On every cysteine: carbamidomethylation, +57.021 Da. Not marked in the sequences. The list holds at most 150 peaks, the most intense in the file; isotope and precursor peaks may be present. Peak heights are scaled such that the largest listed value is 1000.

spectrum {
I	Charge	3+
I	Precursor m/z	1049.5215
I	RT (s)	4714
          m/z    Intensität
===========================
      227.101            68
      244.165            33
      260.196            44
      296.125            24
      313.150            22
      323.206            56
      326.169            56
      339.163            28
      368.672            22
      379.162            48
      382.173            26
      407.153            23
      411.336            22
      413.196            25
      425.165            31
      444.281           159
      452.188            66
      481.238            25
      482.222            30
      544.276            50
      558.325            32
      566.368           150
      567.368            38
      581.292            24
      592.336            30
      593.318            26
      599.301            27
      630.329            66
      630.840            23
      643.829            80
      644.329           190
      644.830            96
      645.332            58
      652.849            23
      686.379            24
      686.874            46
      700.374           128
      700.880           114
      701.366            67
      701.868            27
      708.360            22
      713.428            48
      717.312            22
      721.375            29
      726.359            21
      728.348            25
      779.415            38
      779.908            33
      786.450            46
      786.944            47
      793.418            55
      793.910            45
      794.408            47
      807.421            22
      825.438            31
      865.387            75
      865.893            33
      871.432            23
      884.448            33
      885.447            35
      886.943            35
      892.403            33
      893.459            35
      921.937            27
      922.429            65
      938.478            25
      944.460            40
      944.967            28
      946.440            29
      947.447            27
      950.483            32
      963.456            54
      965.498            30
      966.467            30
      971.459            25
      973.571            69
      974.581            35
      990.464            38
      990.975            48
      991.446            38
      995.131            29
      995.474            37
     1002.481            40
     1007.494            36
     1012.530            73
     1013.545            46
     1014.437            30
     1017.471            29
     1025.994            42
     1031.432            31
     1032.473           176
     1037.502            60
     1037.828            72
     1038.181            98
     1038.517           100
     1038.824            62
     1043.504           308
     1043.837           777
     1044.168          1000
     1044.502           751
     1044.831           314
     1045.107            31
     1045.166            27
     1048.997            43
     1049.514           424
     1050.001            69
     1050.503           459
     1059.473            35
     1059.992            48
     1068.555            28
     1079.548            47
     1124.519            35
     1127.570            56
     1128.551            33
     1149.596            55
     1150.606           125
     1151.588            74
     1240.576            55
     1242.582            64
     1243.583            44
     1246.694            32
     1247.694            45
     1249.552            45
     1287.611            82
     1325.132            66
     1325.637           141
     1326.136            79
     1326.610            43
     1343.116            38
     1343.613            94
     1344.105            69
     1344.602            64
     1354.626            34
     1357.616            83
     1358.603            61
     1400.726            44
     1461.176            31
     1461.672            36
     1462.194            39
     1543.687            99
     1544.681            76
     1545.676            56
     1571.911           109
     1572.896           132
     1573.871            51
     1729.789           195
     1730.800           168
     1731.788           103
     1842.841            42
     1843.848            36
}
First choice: QPSGKGLEWLAHIWWDDDKYYNP[Oxidation]ALK
Estimated confidence: likely
Peak assignments:
  260.196 y2
  444.281 y4
  558.325 y5
  721.375 y6
  884.448 y7
  1012.530 y8
  1127.570 y9
  1242.582 y10
  1357.616 y11
  1543.687 y12
  1729.789 y13
  865.387 y13^2+
  1842.841 y14
  921.937 y14^2+
  990.464 y15^2+
  1025.994 y16^2+
  1325.132 y21^2+
  313.150 b3
  652.849 b12^2+
  1017.471 y16-NH3^2+
  1287.611 y20-H2O^2+
  296.125 b3-NH3
  481.238 b5-NH3
  326.169 b7-NH3^2+
  779.415 b8-H2O
  965.498 b9-H2O
  966.467 b9-NH3
  1079.548 b10-NH3
  1149.596 b11-H2O
  1150.606 b11-NH3
  643.829 b12-H2O^2+
  644.329 b12-NH3^2+
  1400.726 b13-NH3
  700.374 b13-H2O^2+
  793.418 b14-H2O^2+
  793.910 b14-NH3^2+
  886.943 b15-NH3^2+
  944.460 b16-NH3^2+
  1059.473 b18-NH3^2+
  1343.116 b22-H2O^2+
  1343.613 b22-NH3^2+
  1043.504 prec-H2O^3+
  1043.837 prec-NH3^3+
  1049.514 prec^3+
  644.830 b12-NH3^2+ iso1
  645.332 b12-NH3^2+ iso2
  700.880 b13-H2O^2+ iso1
  794.408 b14-NH3^2+ iso1
  865.893 y13^2+ iso1
  885.447 y7 iso1
  944.967 b16-NH3^2+ iso1
  1044.168 prec-NH3^3+ iso1
  1044.502 prec-NH3^3+ iso2
  1044.831 prec-NH3^3+ iso3
  1243.583 y10 iso1
  1325.637 y21^2+ iso1
  1326.136 y21^2+ iso2
  1344.105 b22-NH3^2+ iso1
  1344.602 b22-NH3^2+ iso2
  1544.681 y12 iso1
  1545.676 y12 iso2
  1730.800 y13 iso1
  1843.848 y14 iso1

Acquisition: Taxonomy: Mus musculus. The peptides come from proteins digested with trypsin. Instrument: Q Exactive HF (fragmentation by HCD).